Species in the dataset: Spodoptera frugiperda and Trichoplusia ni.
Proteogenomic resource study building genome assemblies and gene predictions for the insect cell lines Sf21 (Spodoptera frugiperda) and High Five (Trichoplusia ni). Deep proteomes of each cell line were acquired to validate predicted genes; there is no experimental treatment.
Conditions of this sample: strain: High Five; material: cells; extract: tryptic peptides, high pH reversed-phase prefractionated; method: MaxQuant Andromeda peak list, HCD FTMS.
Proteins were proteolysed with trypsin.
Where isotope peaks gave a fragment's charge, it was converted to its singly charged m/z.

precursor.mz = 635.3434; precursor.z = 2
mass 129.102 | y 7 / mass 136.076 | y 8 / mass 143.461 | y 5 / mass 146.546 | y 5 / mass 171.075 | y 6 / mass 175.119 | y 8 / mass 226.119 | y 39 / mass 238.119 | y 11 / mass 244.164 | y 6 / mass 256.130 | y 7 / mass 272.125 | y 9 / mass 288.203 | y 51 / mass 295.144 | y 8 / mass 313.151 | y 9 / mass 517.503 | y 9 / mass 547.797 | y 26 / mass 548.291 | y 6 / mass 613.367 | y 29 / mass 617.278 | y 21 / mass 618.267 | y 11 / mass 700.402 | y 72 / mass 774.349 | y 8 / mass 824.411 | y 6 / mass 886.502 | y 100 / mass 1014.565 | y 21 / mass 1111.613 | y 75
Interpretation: GTPQSVSPLDLR
Conf.: very strong, 99%
Other possibilities: none
Elemental formula: C54H92N16O19
Calculated monoisotopic mass: 1268.6725 Da
Precursor mass error: -0.2 ppm
Matched intensity: 80%
Cleavages seen: 7 of 11
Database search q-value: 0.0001
From protein: non-specific serine/threonine protein kinase (LOC113498862, A0A7E5W3D0)
Residues: 1182-1193
Organism: Trichoplusia ni
Peak annotations:
* 175.12 = y1
* 226.12 = int PQ
* 238.12 = b3-H2O
* 256.13 = b3
* 288.20 = y2
* 313.15 = int PQS
* 547.80 = y10-NH3^2+
* 613.37 = y5
* 700.40 = y6
* 886.50 = y8
* 1014.57 = y9
* 1111.61 = y10